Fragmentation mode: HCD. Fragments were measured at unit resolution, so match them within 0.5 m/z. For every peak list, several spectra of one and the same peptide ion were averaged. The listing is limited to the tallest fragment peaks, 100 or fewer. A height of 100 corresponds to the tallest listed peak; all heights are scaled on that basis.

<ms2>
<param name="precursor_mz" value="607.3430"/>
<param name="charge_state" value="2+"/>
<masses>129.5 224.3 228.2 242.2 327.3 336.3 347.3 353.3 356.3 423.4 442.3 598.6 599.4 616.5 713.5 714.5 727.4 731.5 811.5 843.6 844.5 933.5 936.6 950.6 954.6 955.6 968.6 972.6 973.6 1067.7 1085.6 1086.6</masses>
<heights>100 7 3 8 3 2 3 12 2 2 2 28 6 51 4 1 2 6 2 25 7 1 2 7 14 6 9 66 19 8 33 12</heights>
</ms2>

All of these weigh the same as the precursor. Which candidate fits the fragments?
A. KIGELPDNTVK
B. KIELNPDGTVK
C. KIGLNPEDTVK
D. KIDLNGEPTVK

B, i.e. KIELNPDGTVK.

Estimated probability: 99%
Identified fragments: y3 = 347.3; y6 = 616.5; y8 = 843.6; y9 = 972.6; y10 = 1085.6; b2 = 242.2; b9 = 968.6; y2-H2O = 228.2; y7-NH3 = 713.5; y9-H2O = 954.6; b2-H2O = 224.3; b3-H2O = 353.3; b9-H2O = 950.6; y7-NH3 iso1 = 714.5; y8 iso1 = 844.5; y9 iso1 = 973.6; y10 iso1 = 1086.6